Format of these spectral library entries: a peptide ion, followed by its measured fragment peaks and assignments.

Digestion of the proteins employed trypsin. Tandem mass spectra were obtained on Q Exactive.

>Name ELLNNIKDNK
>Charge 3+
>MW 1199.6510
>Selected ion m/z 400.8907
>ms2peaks
mass=102.055, height=12.2 <a1>
mass=129.066, height=18.4
mass=129.102, height=78.9 <y1-H2O>
mass=130.086, height=16.6 <y1-NH3>
mass=141.066, height=13.7
mass=141.102, height=4.1
mass=143.117, height=12.2
mass=147.112, height=24.8 <y1>
mass=152.107, height=4.2
mass=157.133, height=3.4
mass=169.060, height=3.1
mass=183.112, height=18.7
mass=184.071, height=8.0
mass=186.086, height=4.4
mass=194.080, height=2.6
mass=195.039, height=2.4
mass=197.128, height=100.0
mass=199.180, height=10.6
mass=200.139, height=16.4 <LN-CO internal>
mass=201.097, height=4.0 <NN-CO internal>
mass=209.092, height=10.7
mass=211.107, height=8.8
mass=212.066, height=9.7
mass=215.138, height=32.6 <a2>
mass=225.123, height=7.9 <b2-H2O>
mass=227.102, height=4.5
mass=228.134, height=24.9 <LN internal>
mass=229.092, height=27.9 <NN internal>
mass=242.186, height=5.1 <IK internal>
mass=244.129, height=16.8 <y2-NH3>
mass=260.197, height=9.1
mass=261.155, height=59.4 <y2>
mass=323.135, height=3.6
mass=325.149, height=6.9
mass=341.145, height=4.1
mass=341.217, height=7.0
mass=342.177, height=17.0 <LNN internal>
mass=358.166, height=2.5
mass=359.155, height=7.6 <y3-NH3>
mass=363.186, height=4.6
mass=371.196, height=2.4
mass=376.182, height=34.7 <y3>
mass=393.212, height=2.8
mass=415.214, height=3.0
mass=451.229, height=16.9
mass=453.244, height=2.3
mass=454.230, height=4.8
mass=469.243, height=2.6
mass=471.254, height=11.6 <y8-NH3^2>
mass=486.264, height=4.6 <y4-H2O>
mass=487.251, height=8.2 <y4-NH3>
mass=504.276, height=34.0 <y4>
mass=533.290, height=4.7
mass=568.274, height=6.6
mass=585.300, height=12.7
mass=617.360, height=23.6 <y5>
mass=632.359, height=4.9
mass=698.379, height=2.4
mass=714.373, height=7.2 <y6-NH3>
mass=731.403, height=32.3 <y6>
mass=811.391, height=2.9
mass=828.418, height=21.1 <y7-NH3>
mass=845.442, height=40.2 <y7>
mass=958.530, height=10.1 <y8>
Est. probability: 0.99